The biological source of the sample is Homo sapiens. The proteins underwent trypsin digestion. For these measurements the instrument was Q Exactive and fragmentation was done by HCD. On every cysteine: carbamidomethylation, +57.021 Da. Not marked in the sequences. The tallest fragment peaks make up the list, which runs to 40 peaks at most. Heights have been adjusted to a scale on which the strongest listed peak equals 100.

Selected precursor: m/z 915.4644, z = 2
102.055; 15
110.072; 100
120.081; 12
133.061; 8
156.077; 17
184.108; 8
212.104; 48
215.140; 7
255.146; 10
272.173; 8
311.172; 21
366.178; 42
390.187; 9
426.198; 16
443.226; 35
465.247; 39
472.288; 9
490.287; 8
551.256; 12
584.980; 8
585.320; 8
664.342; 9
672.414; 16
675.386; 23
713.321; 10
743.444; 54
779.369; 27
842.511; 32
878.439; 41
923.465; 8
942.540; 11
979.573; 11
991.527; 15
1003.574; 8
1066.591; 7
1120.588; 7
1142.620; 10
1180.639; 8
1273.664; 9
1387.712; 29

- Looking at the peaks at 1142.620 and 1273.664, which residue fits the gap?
  With a residue mass of 131.040, methionine (M) matches the gap of 131.044.

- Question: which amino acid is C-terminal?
  N = asparagine.

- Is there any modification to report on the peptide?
  No, none to report.

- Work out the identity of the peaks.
  imm E 102.055, imm H 110.072, y1 133.061, int(NP-CO) 184.108, int(NP) 212.104, int(PNV) 311.172, b3 366.178, y4-NH3 426.198, y4 443.226, b4 465.247, b6 675.386, b9 942.540, b11 1142.620, b12 1273.664, b13 1387.712

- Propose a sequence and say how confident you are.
  DLHVPIPAVAEMNPNVN (0.99)

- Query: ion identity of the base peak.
  m/z 110.072 is assigned as imm H, that is, the immonium ion of histidine.

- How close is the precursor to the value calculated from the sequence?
  By calculation the m/z is 915.4644, which means an error of 0.0 ppm.